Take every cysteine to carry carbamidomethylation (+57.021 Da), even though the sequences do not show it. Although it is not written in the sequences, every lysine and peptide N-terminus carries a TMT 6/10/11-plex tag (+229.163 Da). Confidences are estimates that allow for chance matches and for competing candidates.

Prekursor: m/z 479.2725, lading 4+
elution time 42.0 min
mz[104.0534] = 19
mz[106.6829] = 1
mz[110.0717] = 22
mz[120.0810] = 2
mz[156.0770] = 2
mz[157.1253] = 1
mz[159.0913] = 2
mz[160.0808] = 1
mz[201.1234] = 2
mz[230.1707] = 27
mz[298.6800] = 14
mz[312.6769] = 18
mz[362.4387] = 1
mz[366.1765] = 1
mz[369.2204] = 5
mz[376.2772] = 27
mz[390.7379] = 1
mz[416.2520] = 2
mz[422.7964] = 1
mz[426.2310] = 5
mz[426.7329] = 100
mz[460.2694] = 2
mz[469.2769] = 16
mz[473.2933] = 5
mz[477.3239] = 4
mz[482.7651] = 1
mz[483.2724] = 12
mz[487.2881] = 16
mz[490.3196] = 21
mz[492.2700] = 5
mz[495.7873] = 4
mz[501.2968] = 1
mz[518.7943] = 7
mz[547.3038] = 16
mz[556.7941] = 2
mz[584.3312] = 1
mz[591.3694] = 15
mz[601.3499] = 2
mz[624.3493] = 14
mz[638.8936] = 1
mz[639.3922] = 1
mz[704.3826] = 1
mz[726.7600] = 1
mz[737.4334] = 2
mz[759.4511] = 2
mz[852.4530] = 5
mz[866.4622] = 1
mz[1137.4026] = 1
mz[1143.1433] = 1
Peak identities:
376.2772: y1
490.3196: y2
591.3694: y3
416.2520: b1
487.2881: b2
624.3493: b3
312.6769: b3²⁺
737.4334: b4
369.2204: b4²⁺
852.4530: b5
426.7329: b5²⁺
483.2724: b6²⁺
518.7943: b7²⁺
547.3038: b8²⁺
473.2933: y2-NH3
469.2769: b2-H2O
366.1765: int. HLD
104.0534: imm. M
110.0717: imm. H
159.0913: imm. W
230.1707: intact tag
Peptide call: WAHLDIAGVMTNK 99%
PTMs: only the fixed ones
Backbone bonds with an ion: 11 of 12
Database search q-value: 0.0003
Source protein: Cytosol aminopeptidase (LAP3, P28838)
Neutral mass: 1913.061 Da

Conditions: The sample material stems from Homo sapiens. The sample: run type: fraction series; material: synovial tissue; mixed groups: rheumatoid arthritis pools and osteoarthritis pools; extract: high pH reversed-phase peptide fraction. The sample was digested using trypsin. Instrument: Q Exactive, HCD.